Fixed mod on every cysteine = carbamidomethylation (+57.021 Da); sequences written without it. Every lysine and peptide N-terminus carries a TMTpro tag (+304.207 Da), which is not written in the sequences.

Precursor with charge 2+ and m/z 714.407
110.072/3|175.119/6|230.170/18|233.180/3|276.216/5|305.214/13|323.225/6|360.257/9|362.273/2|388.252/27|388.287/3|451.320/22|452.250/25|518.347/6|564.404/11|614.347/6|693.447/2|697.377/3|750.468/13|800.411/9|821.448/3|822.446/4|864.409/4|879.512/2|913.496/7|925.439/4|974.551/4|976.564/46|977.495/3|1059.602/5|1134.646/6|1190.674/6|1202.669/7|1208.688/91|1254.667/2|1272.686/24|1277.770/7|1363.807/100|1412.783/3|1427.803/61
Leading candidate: M(ox)PEGEIK [99%]
Modifications: oxidation on M1
Elemental formula: C50[13C]14H108N10[15N]4O19S
Calculated monoisotopic mass: 1426.7987 Da
Matched intensity: 39%
Bonds covered: 6 of 6
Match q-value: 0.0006
Protein: NADH dehydrogenase [ubiquinone] iron-sulfur protein 2, mitochondrial (NDUFS2, A0A9F2KV97)
Organism: Python bivittatus
Neutral mass: 1426.799 Da
Residues the ladder does not order: none
Labelled peaks:
m/z 305.214: intact tag
m/z 451.320: y1
m/z 452.250: b1
m/z 564.404: y2
m/z 614.347: b3-CH4SO
m/z 693.447: y3
m/z 750.468: y4
m/z 800.411: b5-CH4SO
m/z 864.409: b5
m/z 879.512: y5
m/z 913.496: b6-CH4SO
m/z 976.564: y6
m/z 977.495: b6
m/z 1427.803: p

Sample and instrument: The sample was taken from Python bivittatus. Recorded for this sample: material: heart ventricle tissue; mixed: pooled feeding timepoints (TMT multiplex). Proteolytic enzyme: trypsin. Note that the instrument was Q Exactive HF-X. Charge deconvolution was applied to those fragments whose charge was readable.